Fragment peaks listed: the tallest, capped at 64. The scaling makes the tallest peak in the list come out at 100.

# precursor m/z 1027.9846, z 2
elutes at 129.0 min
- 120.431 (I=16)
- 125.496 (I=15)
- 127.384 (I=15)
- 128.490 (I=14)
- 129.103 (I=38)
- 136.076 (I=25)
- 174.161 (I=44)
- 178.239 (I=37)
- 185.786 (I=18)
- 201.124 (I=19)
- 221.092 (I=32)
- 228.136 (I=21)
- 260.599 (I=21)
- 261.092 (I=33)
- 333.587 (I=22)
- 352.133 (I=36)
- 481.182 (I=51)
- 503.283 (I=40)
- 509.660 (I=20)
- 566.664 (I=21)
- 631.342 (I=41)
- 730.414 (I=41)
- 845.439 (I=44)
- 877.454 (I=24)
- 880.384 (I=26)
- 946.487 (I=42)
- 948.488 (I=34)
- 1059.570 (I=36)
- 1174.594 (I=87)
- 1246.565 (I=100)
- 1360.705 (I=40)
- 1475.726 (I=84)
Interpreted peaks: 129.10 is y1-H2O | 136.08 is Imm-Y | 221.09 is b2 | 228.14 is VQ internal | 261.09 is ME internal | 352.13 is b3 | 503.28 is y4 | 631.34 is y5 | 730.41 is y6 | 845.44 is y7 | 946.49 is y8 | 1059.57 is y9 | 1174.59 is y10 | 1360.71 is y12 | 1475.73 is y13
Candidate sequences:
1. YGMEVDSVDLTDVQNLEK (prob. 0.99)
Mods: none
Precursor mass error: +1.6 ppm
Intensity explained: 56%
Cleavages seen: 11 of 17
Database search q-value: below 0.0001

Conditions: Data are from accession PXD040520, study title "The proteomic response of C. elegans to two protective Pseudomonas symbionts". Derived from Caenorhabditis elegans. Protein cleavage by trypsin. Note that the data were acquired on Orbitrap Fusion Lumos with HCD fragmentation.